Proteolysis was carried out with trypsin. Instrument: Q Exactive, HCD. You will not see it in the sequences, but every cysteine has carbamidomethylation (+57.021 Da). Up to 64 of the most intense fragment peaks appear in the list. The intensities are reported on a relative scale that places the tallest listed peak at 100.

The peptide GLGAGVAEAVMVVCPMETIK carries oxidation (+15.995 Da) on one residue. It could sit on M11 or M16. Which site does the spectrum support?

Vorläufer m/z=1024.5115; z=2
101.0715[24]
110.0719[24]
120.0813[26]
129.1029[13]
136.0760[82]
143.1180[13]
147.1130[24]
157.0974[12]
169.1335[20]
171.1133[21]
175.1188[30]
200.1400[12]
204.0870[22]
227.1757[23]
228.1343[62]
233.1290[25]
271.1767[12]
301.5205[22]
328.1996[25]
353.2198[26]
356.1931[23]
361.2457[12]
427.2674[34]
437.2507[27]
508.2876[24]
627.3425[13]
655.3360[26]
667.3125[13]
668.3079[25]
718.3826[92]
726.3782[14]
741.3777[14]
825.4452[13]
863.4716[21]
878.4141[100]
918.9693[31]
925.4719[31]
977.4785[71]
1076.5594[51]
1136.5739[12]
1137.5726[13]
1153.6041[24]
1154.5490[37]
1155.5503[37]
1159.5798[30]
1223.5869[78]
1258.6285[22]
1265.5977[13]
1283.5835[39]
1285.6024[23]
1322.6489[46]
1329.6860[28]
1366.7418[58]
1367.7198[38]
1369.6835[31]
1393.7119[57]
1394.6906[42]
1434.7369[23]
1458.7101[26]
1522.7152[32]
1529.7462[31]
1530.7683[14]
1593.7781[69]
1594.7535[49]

The modification must be on M11, not on M16, to fit y6 at 718.3826, y7 at 878.4141 and y8 at 977.4785. The modification resides on M11; written in full, GLGAGVAEAVM[Oxidation]VVCPMETIK.

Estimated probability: 0.99
Assignments: 129.1029 is y1-H2O, 143.1180 is a2, 147.1130 is y1, 157.0974 is int. GV, 171.1133 is b2, 200.1400 is a3, 228.1343 is b3, 328.1996 is a5, 356.1931 is b5, 361.2457 is y3, 437.2507 is b6-H2O, 508.2876 is b7-H2O, 627.3425 is a8, 655.3360 is b8, 718.3826 is y6, 726.3782 is b9, 825.4452 is b10, 878.4141 is y7, 977.4785 is y8, 1076.5594 is y9, 1159.5798 is y10-CH4SO, 1223.5869 is y10, 1322.6489 is y11, 1329.6860 is y12-CH4SO, 1522.7152 is y13, 1593.7781 is y14